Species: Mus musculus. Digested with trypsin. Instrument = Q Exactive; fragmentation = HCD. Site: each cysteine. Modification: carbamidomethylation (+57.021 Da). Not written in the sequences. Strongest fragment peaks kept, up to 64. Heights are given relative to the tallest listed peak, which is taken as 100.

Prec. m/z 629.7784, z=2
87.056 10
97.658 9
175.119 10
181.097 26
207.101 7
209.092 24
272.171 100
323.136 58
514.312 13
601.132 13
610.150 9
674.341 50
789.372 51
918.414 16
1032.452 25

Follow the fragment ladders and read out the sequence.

The neutral mass calculated from the precursor m/z 629.7784 and charge 2+ is 1257.542 Da.

y series, reading in from the C-terminus, initial value water plus a proton (19.018):
y1 175.119: +156.101 = R
y2 272.171: +97.052 = P
y(n) 514.312: +242.141 = a gap, perhaps E + L/I, or K + N
y(n) 674.341: +160.029 = C(+57.02)
y(n) 789.372: +115.031 = D
y(n) 918.414: +129.042 = E
y(n) 1032.452: +114.038 = N
How far from the last y ion to MH+? 226.10 = a gap, perhaps E + P

Partial sequence: (226.10 Da)NEDC(242.141 Da)PR.

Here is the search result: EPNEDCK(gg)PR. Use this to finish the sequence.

- EP: calculated 226.095, observed 226.10
- K(gg): calculated 242.138, observed 242.141
Calculated mass 1257.541 Da; observed 1257.542 Da.

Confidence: 99%
Fragment assignments:
Imm-N: 87.056
y1: 175.119
b2-H2O: 209.092
y2: 272.171
b3-H2O: 323.136
y3: 514.312
y4: 674.341
y5: 789.372
y6: 918.414
y7: 1032.452